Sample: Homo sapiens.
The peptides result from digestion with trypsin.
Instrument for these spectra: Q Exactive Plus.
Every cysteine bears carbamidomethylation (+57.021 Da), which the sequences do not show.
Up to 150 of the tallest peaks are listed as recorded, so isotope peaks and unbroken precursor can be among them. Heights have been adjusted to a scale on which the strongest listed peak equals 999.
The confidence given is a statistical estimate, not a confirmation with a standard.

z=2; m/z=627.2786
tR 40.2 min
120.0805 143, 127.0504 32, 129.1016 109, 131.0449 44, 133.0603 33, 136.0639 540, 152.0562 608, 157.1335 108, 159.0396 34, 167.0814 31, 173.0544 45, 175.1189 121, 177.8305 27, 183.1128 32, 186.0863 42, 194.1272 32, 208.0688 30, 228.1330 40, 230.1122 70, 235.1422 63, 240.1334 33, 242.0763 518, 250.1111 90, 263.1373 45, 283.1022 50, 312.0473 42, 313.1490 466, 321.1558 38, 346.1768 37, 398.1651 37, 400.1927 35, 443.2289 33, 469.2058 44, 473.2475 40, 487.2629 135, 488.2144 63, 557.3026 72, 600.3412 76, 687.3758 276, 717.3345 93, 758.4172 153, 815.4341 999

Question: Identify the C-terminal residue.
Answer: Residue: asparagine (N).

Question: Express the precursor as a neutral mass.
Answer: 1252.543 Da, which is the difference m/z − 1.00728 multiplied by 2.

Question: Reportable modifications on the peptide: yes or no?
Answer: Yes, the peptide carries phosphorylation on S2.

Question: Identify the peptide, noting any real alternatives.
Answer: {"DS[+79.9663]GVGASLTRPN": "confident"}

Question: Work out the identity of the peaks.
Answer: 133.06 y(1)+; 228.13 int(VGA); 230.11 y(2)+; 242.08 b(3)-H3PO4+; 398.17 b(5)-H3PO4+; 469.21 b(6)-H3PO4+; 487.26 y(4)+; 600.34 y(5)+; 687.38 y(6)+; 758.42 y(7)+; 815.43 y(8)+